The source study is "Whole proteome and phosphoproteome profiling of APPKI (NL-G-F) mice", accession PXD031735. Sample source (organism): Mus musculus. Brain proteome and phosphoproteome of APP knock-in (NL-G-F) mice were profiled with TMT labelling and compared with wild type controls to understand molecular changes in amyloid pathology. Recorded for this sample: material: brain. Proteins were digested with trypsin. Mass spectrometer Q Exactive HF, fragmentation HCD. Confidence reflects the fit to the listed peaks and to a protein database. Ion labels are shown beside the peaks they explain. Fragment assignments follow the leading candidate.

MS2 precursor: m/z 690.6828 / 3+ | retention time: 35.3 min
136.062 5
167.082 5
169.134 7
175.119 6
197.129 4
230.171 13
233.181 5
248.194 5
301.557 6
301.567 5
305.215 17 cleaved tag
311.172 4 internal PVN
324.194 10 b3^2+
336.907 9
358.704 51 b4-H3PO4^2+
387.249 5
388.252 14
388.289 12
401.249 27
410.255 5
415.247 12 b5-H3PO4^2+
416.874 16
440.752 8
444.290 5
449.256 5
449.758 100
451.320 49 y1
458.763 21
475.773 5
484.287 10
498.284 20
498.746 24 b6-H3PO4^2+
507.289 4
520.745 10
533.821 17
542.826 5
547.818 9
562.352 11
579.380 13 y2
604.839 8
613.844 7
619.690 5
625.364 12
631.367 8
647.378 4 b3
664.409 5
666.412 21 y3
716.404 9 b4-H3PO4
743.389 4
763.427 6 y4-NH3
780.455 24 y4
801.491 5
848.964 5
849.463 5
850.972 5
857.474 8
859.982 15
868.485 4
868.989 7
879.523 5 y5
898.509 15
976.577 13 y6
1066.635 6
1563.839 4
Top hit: [+304.2071]-REGS[+79.9663]LS[+79.9663]PVNSQK[+304.2071] [almost certain, 99%]
Modifications: a TMTpro tag on the N-terminus, phosphorylation on S4, phosphorylation on S6 and a TMTpro tag on K12; Formula: C69[13C]14H144N20[15N]4O32P2; Calculated mass: 2069.0205 Da; Share of listed intensity explained: 34%; Bonds covered: 7 of 11; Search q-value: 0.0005; Protein's organism: Mus musculus; Neutral mass: 2069.027 Da; Order taken from the database: R1-G3, S4-S6